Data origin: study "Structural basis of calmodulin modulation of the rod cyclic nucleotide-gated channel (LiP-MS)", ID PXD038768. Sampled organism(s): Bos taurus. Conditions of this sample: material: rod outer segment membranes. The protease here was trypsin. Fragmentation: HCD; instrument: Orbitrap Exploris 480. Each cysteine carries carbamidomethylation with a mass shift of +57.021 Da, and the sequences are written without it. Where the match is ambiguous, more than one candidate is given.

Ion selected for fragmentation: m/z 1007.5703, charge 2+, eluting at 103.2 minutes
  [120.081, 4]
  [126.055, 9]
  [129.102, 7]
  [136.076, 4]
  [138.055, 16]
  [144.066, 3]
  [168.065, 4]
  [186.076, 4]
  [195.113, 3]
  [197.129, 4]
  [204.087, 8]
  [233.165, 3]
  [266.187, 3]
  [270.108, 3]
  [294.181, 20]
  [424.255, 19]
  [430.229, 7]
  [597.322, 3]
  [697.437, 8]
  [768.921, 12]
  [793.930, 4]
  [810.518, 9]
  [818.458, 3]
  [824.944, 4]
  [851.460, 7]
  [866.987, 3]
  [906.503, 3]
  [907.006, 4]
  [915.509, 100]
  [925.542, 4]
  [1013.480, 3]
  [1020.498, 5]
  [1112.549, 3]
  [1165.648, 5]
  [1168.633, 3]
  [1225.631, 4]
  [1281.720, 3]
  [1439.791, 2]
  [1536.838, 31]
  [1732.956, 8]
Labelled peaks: y1-H2O at 129.102, int PP at 195.113, int PV at 197.129, int PPV at 294.181, y6 at 697.437, y14++ at 768.921, y7 at 810.518, y15++ at 818.458, y16++ at 866.987, y17-H2O++ at 906.503, y17-NH3++ at 907.006, y17++ at 915.509, y8 at 925.542, y10 at 1168.633, y11 at 1281.720, y13 at 1439.791, y14 at 1536.838, y16 at 1732.956
Interpretation: ALPPVPSAIQDDIPLSRPK, probability 99%
Bonds covered: 10 of 18 | Observed mass: 2013.126 Da | Residues the ladder does not order: A1-L2, S7-A8, Q10-D11, P14-K19